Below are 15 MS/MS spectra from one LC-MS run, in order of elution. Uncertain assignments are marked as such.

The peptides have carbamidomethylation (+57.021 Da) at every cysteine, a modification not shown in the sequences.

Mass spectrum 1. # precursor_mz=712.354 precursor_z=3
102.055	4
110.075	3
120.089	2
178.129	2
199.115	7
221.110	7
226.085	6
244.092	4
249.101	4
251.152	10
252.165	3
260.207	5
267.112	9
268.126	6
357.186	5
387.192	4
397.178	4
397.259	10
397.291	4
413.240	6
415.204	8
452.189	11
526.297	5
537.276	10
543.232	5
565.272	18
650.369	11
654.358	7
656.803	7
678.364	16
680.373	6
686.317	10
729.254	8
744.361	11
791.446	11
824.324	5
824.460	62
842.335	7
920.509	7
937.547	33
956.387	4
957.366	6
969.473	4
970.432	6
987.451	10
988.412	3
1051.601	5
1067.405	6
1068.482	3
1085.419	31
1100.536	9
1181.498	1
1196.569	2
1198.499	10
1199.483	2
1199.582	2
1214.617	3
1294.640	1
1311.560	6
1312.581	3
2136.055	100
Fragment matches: 102.055 is Imm-E, 244.092 is internal NE, 251.152 is internal HL, 268.126 is b3-H3PO4, 397.259 is y3, 415.204 is b4-H3PO4, 452.189 is internal GQEH, 526.297 is y4, 654.358 is y5, 729.254 is b6, 744.361 is b7-H3PO4, 824.324 is b7-H2O, 824.460 is y7, 842.335 is b7, 920.509 is y8-NH3, 937.547 is y8, 956.387 is b8, 987.451 is b9-H3PO4, 1067.405 is b9-H2O, 1085.419 is b9, 1100.536 is b10-H3PO4, 1181.498 is b10-NH3, 1198.499 is b10
First choice: T(ph)PSFSELNEILLGQEHLK
Conf.: low, 50%
Alternatives: TPS(ph)FSELNEILLGQEHLK - low, 40%; TPSFS(ph)ELNEILLGQEHLK - very low, 5%

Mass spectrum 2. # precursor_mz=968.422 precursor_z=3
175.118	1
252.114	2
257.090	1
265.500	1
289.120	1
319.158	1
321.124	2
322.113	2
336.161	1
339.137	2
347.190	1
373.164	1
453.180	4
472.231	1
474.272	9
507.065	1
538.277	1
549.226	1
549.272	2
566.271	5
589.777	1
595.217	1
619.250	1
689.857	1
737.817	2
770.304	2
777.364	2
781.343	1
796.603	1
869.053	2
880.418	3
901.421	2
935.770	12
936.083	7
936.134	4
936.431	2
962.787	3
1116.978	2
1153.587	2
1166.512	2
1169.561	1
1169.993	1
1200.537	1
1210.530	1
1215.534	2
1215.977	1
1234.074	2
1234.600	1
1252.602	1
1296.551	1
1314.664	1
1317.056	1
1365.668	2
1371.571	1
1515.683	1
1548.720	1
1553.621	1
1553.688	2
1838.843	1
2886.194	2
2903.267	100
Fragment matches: 175.118 is y1, 321.124 is b3-H2O, 322.113 is b3-NH3, 339.137 is b3, 453.180 is b4, 474.272 is y4, 566.271 is b5, 781.343 is b7, 880.418 is b8, 935.770 is parent-H3PO4+++, 1116.978 is y20-H2O++, 1166.512 is b22-H3PO4++, 1234.074 is y23-H3PO4++, 1234.600 is b12-H2O, 1252.602 is b12, 1296.551 is y11-H2O, 1365.668 is b13, 1371.571 is y12, 1553.688 is y14-H3PO4, 1838.843 is y17-H3PO4
First choice: SNHNLSQVSEGVLS(ph)GDENHTEDTPTR
Conf.: moderate, 75%
Alternatives: SNHNLSQVSEGVLSGDENHT(ph)EDTPTR - very low, 10%

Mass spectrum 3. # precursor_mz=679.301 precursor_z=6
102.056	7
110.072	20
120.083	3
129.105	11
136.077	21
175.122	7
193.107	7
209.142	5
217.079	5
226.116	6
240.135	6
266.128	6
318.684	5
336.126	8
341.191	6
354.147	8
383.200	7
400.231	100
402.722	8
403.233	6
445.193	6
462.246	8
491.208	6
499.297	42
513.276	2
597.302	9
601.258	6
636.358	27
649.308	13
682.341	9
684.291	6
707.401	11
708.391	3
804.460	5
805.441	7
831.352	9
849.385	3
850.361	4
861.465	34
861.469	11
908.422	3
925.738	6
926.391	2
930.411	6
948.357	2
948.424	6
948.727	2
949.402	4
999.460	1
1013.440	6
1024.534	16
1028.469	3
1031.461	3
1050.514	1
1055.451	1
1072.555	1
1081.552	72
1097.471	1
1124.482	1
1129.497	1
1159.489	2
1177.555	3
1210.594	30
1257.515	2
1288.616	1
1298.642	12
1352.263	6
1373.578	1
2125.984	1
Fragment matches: 102.056 is a1, 110.072 is Imm-H, 120.083 is Imm-F, 136.077 is Imm-Y, 175.122 is y1, 217.079 is b2, 266.128 is internal HQ, 318.684 is y5++, 336.126 is b3-H2O, 354.147 is b3, 383.200 is y3-NH3, 400.231 is y3, 402.722 is y7++, 462.246 is internal HVPQ, 491.208 is b4, 499.297 is y4, 601.258 is b5-H2O, 636.358 is y5, 649.308 is y12++, 707.401 is y6, 804.460 is y7, 831.352 is b7-H2O, 861.469 is y8, 930.411 is b8-H2O, 948.424 is b8, 1024.534 is y9, 1031.461 is b9-H2O, 1081.552 is y10, 1210.594 is y11, 1288.616 is b11-NH3, 2125.984 is b18-H2O
First choice: ESHHQTEVTQKPVFDHQDS(ph)FSNDSEGYGPAHVPQR
Conf.: very low, 30%
Alternatives: ESHHQTEVT(ph)QKPVFDHQDSFSNDSEGYGPAHVPQR - very low, 25%; ESHHQTEVTQKPVFDHQDSFS(ph)NDSEGYGPAHVPQR - very low, 25%

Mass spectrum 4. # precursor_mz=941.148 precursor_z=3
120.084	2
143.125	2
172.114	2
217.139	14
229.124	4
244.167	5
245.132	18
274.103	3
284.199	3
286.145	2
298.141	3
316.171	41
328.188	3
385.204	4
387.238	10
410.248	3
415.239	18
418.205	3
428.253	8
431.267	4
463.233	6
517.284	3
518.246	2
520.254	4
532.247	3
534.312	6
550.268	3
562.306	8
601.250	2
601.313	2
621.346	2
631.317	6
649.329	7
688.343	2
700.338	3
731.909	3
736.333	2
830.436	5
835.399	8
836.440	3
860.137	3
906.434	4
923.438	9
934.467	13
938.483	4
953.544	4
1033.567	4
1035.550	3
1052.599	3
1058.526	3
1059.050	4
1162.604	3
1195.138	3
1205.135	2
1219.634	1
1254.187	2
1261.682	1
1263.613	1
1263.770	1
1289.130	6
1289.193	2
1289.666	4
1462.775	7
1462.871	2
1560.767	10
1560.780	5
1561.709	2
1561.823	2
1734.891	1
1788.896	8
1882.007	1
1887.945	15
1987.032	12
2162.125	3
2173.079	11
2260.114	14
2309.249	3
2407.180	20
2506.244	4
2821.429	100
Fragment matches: 217.139 is a2, 244.167 is y2, 245.132 is b2, 274.103 is internal SGE, 284.199 is internal LAV, 298.141 is internal PAE, 316.171 is b3, 328.188 is internal EVV, 410.248 is y4-H2O, 415.239 is b4, 428.253 is y4, 431.267 is internal LAVF, 534.312 is a5, 562.306 is b5, 621.346 is a6, 631.317 is b6-H2O, 649.329 is b6, 688.343 is b7-H2O, 731.909 is y15-H3PO4++, 830.436 is y16++, 835.399 is b8, 934.467 is b9, 1052.599 is y11-H3PO4, 1058.526 is y20++, 1162.604 is b11, 1289.130 is y25++, 1289.193 is b26-H3PO4++, 1462.775 is y15-H3PO4, 1560.780 is y15, 1788.896 is y17, 1887.945 is y18, 1987.032 is y19, 2162.125 is y22-H3PO4, 2173.079 is y21, 2260.114 is y22, 2309.249 is y23-H3PO4, 2407.180 is y23, 2506.244 is y24, 2821.429 is parent
First choice: MLAVFSGEVVEVPAELVAAGSRT(ph)PSPK
Conf.: low, 60%
Alternatives: MLAVFSGEVVEVPAELVAAGS(ph)RTPSPK - very low, 25%; MLAVFSGEVVEVPAELVAAGSRTPS(ph)PK - very low, 10%

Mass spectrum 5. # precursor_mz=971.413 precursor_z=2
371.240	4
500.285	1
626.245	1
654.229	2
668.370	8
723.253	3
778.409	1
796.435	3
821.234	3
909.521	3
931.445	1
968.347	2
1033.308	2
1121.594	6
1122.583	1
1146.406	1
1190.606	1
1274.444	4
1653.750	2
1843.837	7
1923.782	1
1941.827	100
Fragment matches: 371.240 is y3, 500.285 is y4, 654.229 is b7, 668.370 is y6, 723.253 is b8-H3PO4, 778.409 is y7-H2O, 796.435 is y7, 821.234 is b8, 909.521 is y8, 1033.308 is b10, 1121.594 is y10, 1146.406 is b11, 1190.606 is y11-H3PO4, 1274.444 is b12, 1653.750 is y16, 1941.827 is parent
First choice: (ac)-MDGGGGHS(ph)PDLQPAEPVR
Conf.: high, 90%

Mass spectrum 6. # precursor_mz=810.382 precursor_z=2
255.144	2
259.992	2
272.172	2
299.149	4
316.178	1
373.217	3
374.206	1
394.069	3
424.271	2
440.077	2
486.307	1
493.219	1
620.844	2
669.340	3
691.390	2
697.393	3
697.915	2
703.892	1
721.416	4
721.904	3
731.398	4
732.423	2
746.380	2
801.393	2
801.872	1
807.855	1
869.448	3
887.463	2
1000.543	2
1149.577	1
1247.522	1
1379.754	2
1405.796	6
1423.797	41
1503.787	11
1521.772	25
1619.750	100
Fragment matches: 255.144 is y2-NH3, 272.172 is y2, 373.217 is y3, 424.271 is b4-H3PO4, 486.307 is y4, 493.219 is y9++, 669.340 is y12-H3PO4++, 731.398 is y7, 801.872 is parent-NH3++, 887.463 is y9-H3PO4, 1000.543 is y10-H3PO4, 1149.577 is b11-H3PO4, 1247.522 is b11, 1619.750 is parent
First choice: ALT(ph)RLSS(ph)SSALTPR
Conf.: low, 45%
Alternatives: ALT(ph)RLS(ph)SSSALTPR - low, 40%

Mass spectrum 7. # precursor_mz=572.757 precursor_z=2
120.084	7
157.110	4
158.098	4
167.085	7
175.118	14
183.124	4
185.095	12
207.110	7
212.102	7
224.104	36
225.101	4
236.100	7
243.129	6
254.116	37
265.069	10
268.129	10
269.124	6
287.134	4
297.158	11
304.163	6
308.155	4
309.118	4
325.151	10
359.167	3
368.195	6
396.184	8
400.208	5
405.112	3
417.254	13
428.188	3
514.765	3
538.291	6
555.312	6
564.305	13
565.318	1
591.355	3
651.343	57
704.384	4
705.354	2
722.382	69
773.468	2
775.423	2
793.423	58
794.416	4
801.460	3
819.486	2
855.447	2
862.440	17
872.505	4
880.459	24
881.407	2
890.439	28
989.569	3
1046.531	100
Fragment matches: 120.084 is Imm-F, 157.110 is y1-H2O, 167.085 is b2-H3PO4, 175.118 is y1, 254.116 is b3-H3PO4, 287.134 is y2-NH3, 304.163 is y2, 325.151 is b4-H3PO4, 396.184 is b5-H3PO4, 405.112 is b4-H2O, 564.305 is y4, 651.343 is y5, 704.384 is y6-H2O, 705.354 is y6-NH3, 722.382 is y6, 775.423 is y7-H2O, 793.423 is y7, 862.440 is y8-H2O, 880.459 is y8
First choice: S(ph)PSAASFLER
Conf.: high, 95%

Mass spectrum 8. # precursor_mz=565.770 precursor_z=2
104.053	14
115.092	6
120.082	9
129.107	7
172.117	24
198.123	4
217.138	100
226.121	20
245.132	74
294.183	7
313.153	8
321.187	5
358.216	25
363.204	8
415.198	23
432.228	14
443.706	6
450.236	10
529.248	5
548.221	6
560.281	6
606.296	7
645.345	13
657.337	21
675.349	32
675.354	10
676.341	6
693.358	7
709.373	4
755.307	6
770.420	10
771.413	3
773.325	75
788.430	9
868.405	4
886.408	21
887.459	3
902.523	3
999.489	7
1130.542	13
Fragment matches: 104.053 is Imm-M, 120.082 is Imm-F, 198.123 is internal PQ-CO, 217.138 is a2, 226.121 is internal PQ, 245.132 is b2, 294.183 is y2, 313.153 is internal PQS, 358.216 is b3, 363.204 is y3-H3PO4, 443.706 is y7++, 450.236 is y4-H3PO4, 548.221 is y4, 675.349 is y6-H3PO4, 755.307 is y6-H2O, 773.325 is y6, 788.430 is y7-H3PO4, 868.405 is y7-H2O, 886.408 is y7, 999.489 is y8
First choice: MLLPQSS(ph)FK
Conf.: high, 90%
Alternatives: MLLPQS(ph)SFK - very low, 10%

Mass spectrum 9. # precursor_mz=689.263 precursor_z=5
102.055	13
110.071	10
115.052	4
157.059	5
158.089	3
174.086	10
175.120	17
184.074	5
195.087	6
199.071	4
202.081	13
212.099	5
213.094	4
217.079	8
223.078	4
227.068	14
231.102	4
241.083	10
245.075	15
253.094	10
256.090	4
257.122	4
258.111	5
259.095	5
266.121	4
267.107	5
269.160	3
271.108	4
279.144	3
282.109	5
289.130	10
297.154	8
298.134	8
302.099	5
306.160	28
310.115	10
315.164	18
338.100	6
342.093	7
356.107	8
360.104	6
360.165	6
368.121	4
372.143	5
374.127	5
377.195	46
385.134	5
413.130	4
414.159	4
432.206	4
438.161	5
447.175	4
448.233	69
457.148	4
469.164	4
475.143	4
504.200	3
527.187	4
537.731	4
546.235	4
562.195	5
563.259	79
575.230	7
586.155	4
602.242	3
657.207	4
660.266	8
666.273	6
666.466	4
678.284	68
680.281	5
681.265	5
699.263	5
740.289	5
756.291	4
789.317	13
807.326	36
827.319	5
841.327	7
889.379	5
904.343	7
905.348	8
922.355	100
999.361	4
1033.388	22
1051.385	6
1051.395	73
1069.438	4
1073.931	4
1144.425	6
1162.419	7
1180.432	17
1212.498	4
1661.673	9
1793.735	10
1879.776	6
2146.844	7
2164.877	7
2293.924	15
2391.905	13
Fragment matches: 102.055 is Imm-E, 110.071 is Imm-H, 174.086 is a2, 175.120 is y1, 184.074 is b2-H2O, 195.087 is internal GH, 199.071 is internal DT-H2O, 202.081 is b2, 217.079 is internal DT, 245.075 is internal ED, 253.094 is internal HD, 289.130 is y2-NH3, 297.154 is b3-H2O, 298.134 is b3-NH3, 302.099 is internal DDA, 306.160 is y2, 310.115 is internal GHD, 315.164 is b3, 342.093 is internal DED-H2O, 360.104 is internal DED, 360.165 is y3-NH3, 368.121 is internal DHD, 377.195 is y3, 447.175 is internal HGHD, 448.233 is y4, 546.235 is y5-NH3, 563.259 is y5, 660.266 is y6-H2O, 678.284 is y6, 789.317 is y7-H2O, 807.326 is y7, 889.379 is b9, 904.343 is y8-H2O, 905.348 is y8-H2O isotope, 922.355 is y8, 1033.388 is y9-H2O, 1051.395 is y9, 1162.419 is y10-H2O, 1180.432 is y10, 1661.673 is b16-H2O, 1793.735 is b18, 2164.877 is b22-H3PO4, 2293.924 is b23-H3PO4, 2391.905 is b23
First choice: NSIAGHGHDHDHGQDTGGS(ph)NSTEEDEDDAAMR
Conf.: low, 40%
Alternatives: NSIAGHGHDHDHGQDTGGSNS(ph)TEEDEDDAAMR - very low, 25%; NSIAGHGHDHDHGQDT(ph)GGSNSTEEDEDDAAMR - very low, 15%; NSIAGHGHDHDHGQDTGGSNST(ph)EEDEDDAAMR - very low, 5%

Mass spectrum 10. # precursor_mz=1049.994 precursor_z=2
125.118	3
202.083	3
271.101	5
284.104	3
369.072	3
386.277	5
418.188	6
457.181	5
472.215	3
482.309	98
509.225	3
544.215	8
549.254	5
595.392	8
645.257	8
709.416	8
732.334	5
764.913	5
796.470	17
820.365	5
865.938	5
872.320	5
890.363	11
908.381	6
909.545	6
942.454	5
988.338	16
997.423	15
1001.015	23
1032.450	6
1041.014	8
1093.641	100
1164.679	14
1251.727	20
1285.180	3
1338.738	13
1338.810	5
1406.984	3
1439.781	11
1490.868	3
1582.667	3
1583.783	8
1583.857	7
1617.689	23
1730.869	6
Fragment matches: 202.083 is b2, 271.101 is b3-H3PO4, 482.309 is y4, 595.392 is y5, 796.470 is y7, 908.381 is b10-H3PO4, 909.545 is y8, 988.338 is b10-H2O, 1001.015 is parent-H3PO4++, 1093.641 is y10, 1164.679 is y11, 1251.727 is y12, 1338.738 is y13, 1439.781 is y14, 1583.857 is y16, 1617.689 is b16
First choice: NSS(ph)FGSTSSAPSLSNLPPIR
Conf.: high, 85%
Alternatives: NS(ph)SFGSTSSAPSLSNLPPIR - very low, 5%

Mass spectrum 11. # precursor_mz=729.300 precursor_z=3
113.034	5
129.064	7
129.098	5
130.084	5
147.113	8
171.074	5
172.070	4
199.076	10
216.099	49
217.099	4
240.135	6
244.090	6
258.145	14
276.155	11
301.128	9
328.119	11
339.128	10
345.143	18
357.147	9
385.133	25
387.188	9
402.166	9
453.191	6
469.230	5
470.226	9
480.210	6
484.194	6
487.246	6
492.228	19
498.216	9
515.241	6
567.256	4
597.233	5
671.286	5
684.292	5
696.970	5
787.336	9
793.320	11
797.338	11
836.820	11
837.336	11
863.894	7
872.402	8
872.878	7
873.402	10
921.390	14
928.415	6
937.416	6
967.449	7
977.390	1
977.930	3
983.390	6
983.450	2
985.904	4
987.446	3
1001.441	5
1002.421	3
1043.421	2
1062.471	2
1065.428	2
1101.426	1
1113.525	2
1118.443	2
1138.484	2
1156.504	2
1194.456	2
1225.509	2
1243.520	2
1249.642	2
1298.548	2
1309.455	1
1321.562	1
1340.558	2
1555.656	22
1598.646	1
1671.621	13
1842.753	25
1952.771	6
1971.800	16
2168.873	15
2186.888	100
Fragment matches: 130.084 is y1-NH3, 147.113 is y1, 216.099 is b2, 258.145 is y2-H2O, 276.155 is y2, 328.119 is b3-NH3, 345.143 is b3, 385.133 is b4-NH3, 387.188 is y3-H2O, 402.166 is b4, 492.228 is y4, 498.216 is b5-NH3, 515.241 is b5, 787.336 is y15-H3PO4++, 872.402 is y17-H3PO4++, 921.390 is y17++, 977.390 is y18-NH3++, 985.904 is y18++, 1156.504 is y10-H3PO4, 1243.520 is y11-H3PO4, 1671.621 is y15, 1952.771 is y18-H2O
First choice: TNEGLSGADSHEIT(ph)SDSEEK
Conf.: low, 45%
Alternatives: TNEGLSGADSHEITS(ph)DSEEK - very low, 35%; TNEGLSGADS(ph)HEITSDSEEK - very low, 5%

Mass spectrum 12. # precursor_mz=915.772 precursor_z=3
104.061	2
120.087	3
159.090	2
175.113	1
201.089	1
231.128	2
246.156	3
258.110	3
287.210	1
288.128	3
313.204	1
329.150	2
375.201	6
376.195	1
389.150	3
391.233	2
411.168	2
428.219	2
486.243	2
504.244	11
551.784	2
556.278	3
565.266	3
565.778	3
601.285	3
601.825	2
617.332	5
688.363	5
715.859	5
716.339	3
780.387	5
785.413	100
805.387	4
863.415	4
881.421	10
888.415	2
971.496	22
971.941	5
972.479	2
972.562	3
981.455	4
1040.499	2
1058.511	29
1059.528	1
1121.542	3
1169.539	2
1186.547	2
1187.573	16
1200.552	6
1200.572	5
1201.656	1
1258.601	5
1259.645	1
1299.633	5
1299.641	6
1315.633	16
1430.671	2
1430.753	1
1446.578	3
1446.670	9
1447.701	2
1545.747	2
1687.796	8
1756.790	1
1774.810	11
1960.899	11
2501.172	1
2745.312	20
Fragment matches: 159.090 is Imm-W, 201.089 is internal EA, 246.156 is y2, 258.110 is internal AGE, 329.150 is internal AGEA, 375.201 is y3, 389.150 is internal MGAE, 391.233 is internal PPPV, 411.168 is b3, 486.243 is y8++, 504.244 is y4, 565.266 is b11++, 617.332 is y5, 688.363 is y6, 785.413 is y7, 971.496 is y8, 971.941 is b19-H2O++, 1040.499 is b10-H2O, 1058.511 is b10, 1121.542 is b22++, 1169.539 is y10-H2O, 1187.573 is y10, 1200.572 is b12, 1201.656 is b13-H3PO4, 1258.601 is y11, 1299.633 is b13, 1315.633 is y12, 1430.671 is b14, 1446.670 is y13, 1545.747 is y14, 1687.796 is b17, 1756.790 is b18-H2O, 1774.810 is b18, 1960.899 is b19, 2745.312 is parent
First choice: KTT(ph)PPPVAGEAAVMGAESWPALEEAR
Conf.: moderate, 70%
Alternatives: KT(ph)TPPPVAGEAAVMGAESWPALEEAR - very low, 30%

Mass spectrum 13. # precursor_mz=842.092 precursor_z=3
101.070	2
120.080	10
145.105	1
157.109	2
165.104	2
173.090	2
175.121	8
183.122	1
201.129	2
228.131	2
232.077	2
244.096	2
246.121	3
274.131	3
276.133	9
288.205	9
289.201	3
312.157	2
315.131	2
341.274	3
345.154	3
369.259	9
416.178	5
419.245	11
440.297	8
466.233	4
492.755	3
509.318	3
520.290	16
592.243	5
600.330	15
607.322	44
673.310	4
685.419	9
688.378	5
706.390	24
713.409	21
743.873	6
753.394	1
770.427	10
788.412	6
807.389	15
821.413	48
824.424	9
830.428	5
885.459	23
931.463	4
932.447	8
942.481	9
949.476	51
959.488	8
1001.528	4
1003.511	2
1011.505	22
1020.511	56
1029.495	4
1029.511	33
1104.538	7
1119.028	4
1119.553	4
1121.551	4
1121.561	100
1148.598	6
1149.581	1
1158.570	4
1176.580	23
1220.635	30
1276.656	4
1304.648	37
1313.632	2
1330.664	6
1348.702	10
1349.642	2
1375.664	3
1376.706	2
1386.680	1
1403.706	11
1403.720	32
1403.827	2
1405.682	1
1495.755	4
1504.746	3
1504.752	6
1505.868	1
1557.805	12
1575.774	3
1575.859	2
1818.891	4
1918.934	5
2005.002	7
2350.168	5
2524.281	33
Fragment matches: 101.070 is Imm-Q, 120.080 is b2-NH3++, 157.109 is y1-H2O, 173.090 is internal TA, 175.121 is y1, 276.133 is internal FQ, 288.205 is y2, 315.131 is internal AQD, 369.259 is b3, 416.178 is internal TAQD, 419.245 is y3, 440.297 is b4, 466.233 is y8-H2O++, 520.290 is y4, 600.330 is b5, 607.322 is y5, 685.419 is a6, 688.378 is y6-H2O, 706.390 is y6, 713.409 is b6, 743.873 is b14-H2O++, 753.394 is b7-NH3, 770.427 is b7, 788.412 is b15++, 821.413 is y7, 885.459 is b8, 931.463 is y8-H2O, 932.447 is y8-NH3, 942.481 is b9, 949.476 is y8, 959.488 is b18++, 1011.505 is b10-H2O, 1020.511 is y9, 1029.511 is b10, 1104.538 is y10-NH3, 1119.028 is b21++, 1121.561 is y10, 1158.570 is b11-H2O, 1176.580 is b11, 1220.635 is y11, 1304.648 is b12, 1330.664 is y12-H2O, 1348.702 is y12, 1386.680 is b13-NH3, 1403.706 is b13, 1495.755 is y13, 1504.752 is b14, 1557.805 is b15-H2O, 1575.774 is b15, 1818.891 is b17, 2005.002 is b19, 2350.168 is b22
First choice: RVIACIGDGSFQVTAQDVSTMLR
Conf.: moderate, 75%
Alternatives: RVIACIGDGSFQVTAQDVSTMIR - very low, 25%

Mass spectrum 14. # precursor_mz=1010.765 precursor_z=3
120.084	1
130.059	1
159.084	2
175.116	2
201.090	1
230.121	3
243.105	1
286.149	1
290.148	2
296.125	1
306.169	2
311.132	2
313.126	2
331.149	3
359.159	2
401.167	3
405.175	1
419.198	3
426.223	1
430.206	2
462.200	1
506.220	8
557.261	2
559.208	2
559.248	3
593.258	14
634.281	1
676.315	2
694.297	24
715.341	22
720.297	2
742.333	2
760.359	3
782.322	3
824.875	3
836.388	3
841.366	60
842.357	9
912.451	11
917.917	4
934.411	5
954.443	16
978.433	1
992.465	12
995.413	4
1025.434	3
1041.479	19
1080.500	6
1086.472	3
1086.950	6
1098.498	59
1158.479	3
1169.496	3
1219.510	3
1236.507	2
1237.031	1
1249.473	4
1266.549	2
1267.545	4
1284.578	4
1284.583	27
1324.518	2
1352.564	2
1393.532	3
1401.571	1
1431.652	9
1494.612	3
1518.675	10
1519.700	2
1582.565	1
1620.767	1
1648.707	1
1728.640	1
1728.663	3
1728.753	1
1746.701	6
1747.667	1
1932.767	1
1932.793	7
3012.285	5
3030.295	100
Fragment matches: 175.116 is y1, 201.090 is y3-H2O++, 286.149 is internal ER, 290.148 is y2, 359.159 is b4, 401.167 is internal AEAE, 506.220 is y4, 593.258 is y5, 634.281 is y11-NH3++, 694.297 is y6, 715.341 is b7, 824.875 is b18-H3PO4++, 841.366 is y7, 917.917 is b19-H3PO4++, 954.443 is y8, 995.413 is b20++, 1041.479 is y9, 1080.500 is y10-H2O, 1086.472 is b22-H2O++, 1086.950 is b22-NH3++, 1098.498 is y10, 1158.479 is y22++, 1169.496 is b13-H3PO4, 1219.510 is b24++, 1236.507 is y23++, 1249.473 is b13-H2O, 1267.545 is y11-NH3, 1284.583 is y11, 1324.518 is b14, 1393.532 is b15-H2O, 1431.652 is y12, 1494.612 is b16-H2O, 1518.675 is y13, 1648.707 is b18-H3PO4, 1728.663 is b18-H2O, 1746.701 is b18, 1932.767 is b19
First choice: SAAEAERPGS(ph)SGSGSTSFWGSIFTSSEDR
Conf.: low, 45%
Alternatives: SAAEAERPGSS(ph)GSGSTSFWGSIFTSSEDR - very low, 35%; SAAEAERPGSSGS(ph)GSTSFWGSIFTSSEDR - very low, 15%

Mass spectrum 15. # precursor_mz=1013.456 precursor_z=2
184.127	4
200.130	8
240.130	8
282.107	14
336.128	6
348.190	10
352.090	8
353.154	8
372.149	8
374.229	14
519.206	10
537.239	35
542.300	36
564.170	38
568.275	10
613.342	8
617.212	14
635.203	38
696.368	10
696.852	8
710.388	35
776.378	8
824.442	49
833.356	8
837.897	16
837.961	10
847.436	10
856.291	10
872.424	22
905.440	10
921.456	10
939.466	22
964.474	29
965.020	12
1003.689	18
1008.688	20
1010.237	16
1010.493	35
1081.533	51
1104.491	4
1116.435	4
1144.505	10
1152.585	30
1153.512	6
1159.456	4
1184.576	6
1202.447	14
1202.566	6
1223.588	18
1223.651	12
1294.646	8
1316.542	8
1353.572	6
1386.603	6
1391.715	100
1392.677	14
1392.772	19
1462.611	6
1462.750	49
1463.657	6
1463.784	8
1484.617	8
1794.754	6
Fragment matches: 352.090 is b3, 372.149 is internal AADN, 537.239 is b6-H3PO4, 542.300 is y6, 564.170 is b5, 568.275 is y13-NH3++, 613.342 is y7, 635.203 is b6, 696.368 is y16++, 710.388 is y8, 824.442 is y9, 837.897 is y19++, 872.424 is y20-H3PO4++, 921.456 is y10-H2O, 939.466 is y10, 964.474 is parent-H3PO4++, 1010.493 is y11, 1081.533 is y12, 1104.491 is b13-H3PO4, 1152.585 is y13, 1294.646 is y15, 1386.603 is b16-H3PO4, 1391.715 is y16, 1462.750 is y17, 1484.617 is b16, 1794.754 is b20
First choice: SPS(ph)PDAPAAAAADNPAPAAAGR
Conf.: high, 90%
Alternatives: S(ph)PSPDAPAAAAADNPAPAAAGR - very low, 10%

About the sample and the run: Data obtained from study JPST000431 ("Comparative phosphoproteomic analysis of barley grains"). The study asks how abscisic acid signalling through protein phosphorylation changes during after-ripening, when barley seed dormancy is lost. Phosphoproteomes of embryos from barley grains were compared. The sample: organism: Hordeum vulgare; material: seed embryo; extract: phosphopeptide enrichment (HAMMOC). Proteins were proteolysed with trypsin. The experiment used TripleTOF 5600 as its mass spectrometer.